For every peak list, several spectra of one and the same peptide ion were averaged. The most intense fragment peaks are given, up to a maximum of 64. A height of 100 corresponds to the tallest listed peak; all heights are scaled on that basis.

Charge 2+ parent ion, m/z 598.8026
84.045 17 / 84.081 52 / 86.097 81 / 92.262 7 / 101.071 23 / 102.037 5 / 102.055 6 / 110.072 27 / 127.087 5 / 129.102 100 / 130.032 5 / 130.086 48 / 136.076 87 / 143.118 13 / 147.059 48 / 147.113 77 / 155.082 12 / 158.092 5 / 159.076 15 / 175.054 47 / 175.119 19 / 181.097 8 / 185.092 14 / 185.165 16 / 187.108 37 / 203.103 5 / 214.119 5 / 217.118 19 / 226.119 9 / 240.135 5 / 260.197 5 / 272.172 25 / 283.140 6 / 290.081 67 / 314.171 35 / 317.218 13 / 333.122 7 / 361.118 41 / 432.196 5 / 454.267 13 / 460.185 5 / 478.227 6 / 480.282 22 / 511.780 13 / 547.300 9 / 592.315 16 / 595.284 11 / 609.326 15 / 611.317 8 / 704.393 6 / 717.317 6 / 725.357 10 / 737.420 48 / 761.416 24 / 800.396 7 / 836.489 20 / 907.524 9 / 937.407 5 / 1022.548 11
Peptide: CADAVKEYGIK (prob. 99%)
Modified residues: none
Chemical formula: C52H85N13O17S
Explained intensity: 69%
Backbone bonds with an ion: 10 of 10
Protein match: Small ribosomal subunit protein uS11 (rpsK, P0A7R9)
Residues: 70-80
Taxon: Escherichia coli
Order not shown by the fragments: none
Ion assignments:
  147.113 y1
  260.197 y2
  317.218 y3
  480.282 y4
  609.326 y5
  737.420 y6
  836.489 y7
  907.524 y8
  454.267 y8++
  1022.548 y9
  511.780 y9++
  547.300 y10++
  175.054 b2
  290.081 b3
  361.118 b4
  460.185 b5
  717.317 b7
  937.407 b9
  129.102 y1-H2O
  130.086 y1-NH3
  147.059 a2
  333.122 a4
  432.196 a5
  478.227 internal KEYG
  84.045 E-H2O immonium
  84.081 K-NH3 immonium
  86.097 L/I immonium
  102.055 E immonium
  136.076 Y immonium

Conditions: Derived from Escherichia coli. For these spectra the fragmentation method was HCD.